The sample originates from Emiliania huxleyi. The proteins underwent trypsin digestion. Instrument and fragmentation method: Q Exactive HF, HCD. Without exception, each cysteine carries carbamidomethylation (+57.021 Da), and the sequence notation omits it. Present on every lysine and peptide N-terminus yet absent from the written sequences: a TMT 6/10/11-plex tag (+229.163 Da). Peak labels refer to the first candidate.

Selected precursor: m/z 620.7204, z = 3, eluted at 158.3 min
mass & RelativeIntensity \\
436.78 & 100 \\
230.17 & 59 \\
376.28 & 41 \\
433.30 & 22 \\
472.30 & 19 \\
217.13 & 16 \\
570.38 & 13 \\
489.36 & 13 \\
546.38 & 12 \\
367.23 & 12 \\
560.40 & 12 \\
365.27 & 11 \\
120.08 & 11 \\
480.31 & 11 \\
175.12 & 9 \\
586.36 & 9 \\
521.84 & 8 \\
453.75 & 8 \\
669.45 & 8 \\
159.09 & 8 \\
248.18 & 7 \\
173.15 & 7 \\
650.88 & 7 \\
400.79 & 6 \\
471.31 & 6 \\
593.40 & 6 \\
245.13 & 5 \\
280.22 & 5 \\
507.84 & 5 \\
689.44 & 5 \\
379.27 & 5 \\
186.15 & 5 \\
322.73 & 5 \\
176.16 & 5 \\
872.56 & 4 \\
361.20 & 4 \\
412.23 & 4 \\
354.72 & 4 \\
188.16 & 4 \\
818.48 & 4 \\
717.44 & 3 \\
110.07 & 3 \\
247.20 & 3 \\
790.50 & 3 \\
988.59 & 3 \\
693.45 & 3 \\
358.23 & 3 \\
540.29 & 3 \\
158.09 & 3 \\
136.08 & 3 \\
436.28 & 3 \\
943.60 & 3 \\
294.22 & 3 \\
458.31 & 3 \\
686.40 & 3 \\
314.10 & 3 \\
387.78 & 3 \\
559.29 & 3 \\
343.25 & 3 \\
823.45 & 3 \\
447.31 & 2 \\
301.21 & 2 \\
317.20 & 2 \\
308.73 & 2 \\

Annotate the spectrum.
230.17 → cleaved tag
294.22 → b(1)^2
322.73 → b(2)^2
376.28 → y(1)
379.27 → b(3)^2
436.78 → b(4)^2
472.30 → b(5)^2
489.36 → y(2)
521.84 → b(6)^2
560.40 → y(3)
586.36 → b(7)^2
650.88 → b(8)^2
686.40 → b(9)^2
689.44 → y(4)
818.48 → y(5)
872.56 → b(4)
943.60 → b(5)
988.59 → y(7)

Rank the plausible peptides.
KGLDAVEEALK
How sure: very high, 99%

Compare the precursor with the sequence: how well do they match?
+3.1 ppm, based on a calculated m/z of 620.7185.

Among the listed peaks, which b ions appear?
b1, b2, b3, b4, b5, b6, b7, b8 and b9.

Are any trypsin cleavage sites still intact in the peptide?
1 skipped, after K1.